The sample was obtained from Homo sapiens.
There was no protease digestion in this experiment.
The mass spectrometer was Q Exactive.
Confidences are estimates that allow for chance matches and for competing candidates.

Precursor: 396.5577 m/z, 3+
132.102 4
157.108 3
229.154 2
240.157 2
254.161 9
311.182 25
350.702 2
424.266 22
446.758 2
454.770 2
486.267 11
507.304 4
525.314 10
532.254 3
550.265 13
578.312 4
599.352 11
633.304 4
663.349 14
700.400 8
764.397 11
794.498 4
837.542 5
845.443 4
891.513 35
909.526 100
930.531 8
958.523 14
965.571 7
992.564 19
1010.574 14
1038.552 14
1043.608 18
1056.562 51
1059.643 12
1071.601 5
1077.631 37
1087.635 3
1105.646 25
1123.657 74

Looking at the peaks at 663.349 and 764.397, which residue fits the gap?
For a gap of 101.048, the match is threonine (T), with residue mass 101.048.

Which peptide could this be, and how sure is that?
  RPGLTIRDM(+15.99)L (0.99)

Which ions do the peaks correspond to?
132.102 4 y1
157.108 3 none
229.154 2 none
240.157 2 none
254.161 9 b2
311.182 25 b3
350.702 2 none
424.266 22 b4
446.758 2 b8-NH3^2
454.770 2 none
486.267 11 y4-CH4SO
507.304 4 b5-H2O
525.314 10 b5
532.254 3 y4-H2O
550.265 13 y4
578.312 4 none
599.352 11 y5-CH4SO
633.304 4 none
663.349 14 y5
700.400 8 y6-CH4SO
764.397 11 y6
794.498 4 b7
837.542 5 none
845.443 4 none
891.513 35 b8-H2O
909.526 100 b8
930.531 8 none
958.523 14 none
965.571 7 none
992.564 19 b9-CH4SO
1010.574 14 none
1038.552 14 b9-H2O
1043.608 18 none
1056.562 51 b9
1059.643 12 none
1071.601 5 none
1077.631 37 none
1087.635 3 none
1105.646 25 none
1123.657 74 none

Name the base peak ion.
The peak at m/z 909.526 is b8: the first 8 residues (RPGLTIRD), charge 1+.